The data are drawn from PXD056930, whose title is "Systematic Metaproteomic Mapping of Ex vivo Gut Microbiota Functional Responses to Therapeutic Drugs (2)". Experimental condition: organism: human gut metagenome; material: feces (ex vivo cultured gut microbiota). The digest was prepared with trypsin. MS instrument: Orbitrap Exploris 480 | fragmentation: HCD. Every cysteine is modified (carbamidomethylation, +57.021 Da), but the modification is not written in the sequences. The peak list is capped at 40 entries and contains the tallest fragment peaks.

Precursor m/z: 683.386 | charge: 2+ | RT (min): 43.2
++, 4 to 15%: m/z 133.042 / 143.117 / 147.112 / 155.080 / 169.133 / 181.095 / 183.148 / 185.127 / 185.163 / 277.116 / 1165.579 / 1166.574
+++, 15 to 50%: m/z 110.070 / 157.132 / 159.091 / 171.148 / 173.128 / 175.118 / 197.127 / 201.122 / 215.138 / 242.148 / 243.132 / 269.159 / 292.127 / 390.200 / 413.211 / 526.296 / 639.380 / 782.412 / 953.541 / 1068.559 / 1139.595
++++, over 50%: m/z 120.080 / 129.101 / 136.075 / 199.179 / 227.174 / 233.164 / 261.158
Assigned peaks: 269.159 y2 +HL; 413.211 y4 +GS; 526.296 y5 +I; 639.380 y6 +I; 953.541 y10; 1068.559 y11 +D; 1139.595 y12 +A; 227.174 b2 +IL; 199.179 a2; 110.070 H immonium
Best candidate: ILADGGSIIIGSHL (weak, 50%) or ILADGGSLIIGSHL (weak, 50%)